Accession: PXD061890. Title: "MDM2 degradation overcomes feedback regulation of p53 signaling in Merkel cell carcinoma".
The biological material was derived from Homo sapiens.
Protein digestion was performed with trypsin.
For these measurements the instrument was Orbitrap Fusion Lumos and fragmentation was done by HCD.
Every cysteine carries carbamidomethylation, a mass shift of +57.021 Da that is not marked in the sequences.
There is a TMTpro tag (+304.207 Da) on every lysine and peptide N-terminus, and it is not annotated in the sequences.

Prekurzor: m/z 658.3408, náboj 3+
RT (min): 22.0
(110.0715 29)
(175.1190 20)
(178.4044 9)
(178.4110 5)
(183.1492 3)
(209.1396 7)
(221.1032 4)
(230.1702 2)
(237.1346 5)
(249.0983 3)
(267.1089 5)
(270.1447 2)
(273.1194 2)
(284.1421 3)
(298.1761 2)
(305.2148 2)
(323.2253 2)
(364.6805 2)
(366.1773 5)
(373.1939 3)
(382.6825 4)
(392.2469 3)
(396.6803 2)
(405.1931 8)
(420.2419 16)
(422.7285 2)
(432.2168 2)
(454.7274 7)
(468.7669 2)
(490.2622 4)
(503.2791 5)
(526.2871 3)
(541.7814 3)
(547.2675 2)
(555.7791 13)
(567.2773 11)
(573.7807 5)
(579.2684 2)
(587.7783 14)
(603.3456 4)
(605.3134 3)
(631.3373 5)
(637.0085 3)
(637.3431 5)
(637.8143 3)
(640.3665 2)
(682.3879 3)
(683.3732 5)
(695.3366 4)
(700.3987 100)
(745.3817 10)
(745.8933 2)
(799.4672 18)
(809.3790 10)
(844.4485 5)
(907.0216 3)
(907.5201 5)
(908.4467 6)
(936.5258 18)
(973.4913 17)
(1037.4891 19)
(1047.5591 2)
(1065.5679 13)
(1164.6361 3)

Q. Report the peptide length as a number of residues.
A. 14 amino acid residues.

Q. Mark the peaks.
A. 110.0715 H immonium | 175.1190 y1 | 209.1396 internal HV-CO | 237.1346 internal HV | 249.0983 internal EH-H2O | 267.1089 internal EH | 273.1194 y2-NH3 | 298.1761 internal PLS | 305.2148 tag ion | 366.1773 internal VEH | 392.2469 a1 | 420.2419 b1 | 468.7669 y8++ | 490.2622 y4 | 503.2791 b2-CH4SO | 526.2871 internal PLSLD | 567.2773 b2 | 579.2684 b7-NH3++ | 587.7783 b7++ | 603.3456 y5 | 631.3373 b3-CH4SO | 637.0085 p-CH4SO+++ | 637.3431 p-CH4SO+++ iso1 | 682.3879 y6-H2O | 683.3732 y6-NH3 | 695.3366 b3 | 700.3987 y6 | 745.3817 b4-CH4SO | 799.4672 y7 | 809.3790 b4 | 844.4485 b5-CH4SO | 908.4467 b5 | 936.5258 y8 | 973.4913 b6-CH4SO | 1037.4891 b6 | 1047.5591 y9-H2O | 1065.5679 y9 | 1164.6361 y10

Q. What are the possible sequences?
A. {"N(deam)M(ox)QNVEHVPLSLDR": "very high, 99%"}

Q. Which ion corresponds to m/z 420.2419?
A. What appears at m/z 420.2419 is b1, namely the first residue (N), charge 1+.

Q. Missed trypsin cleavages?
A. None were missed.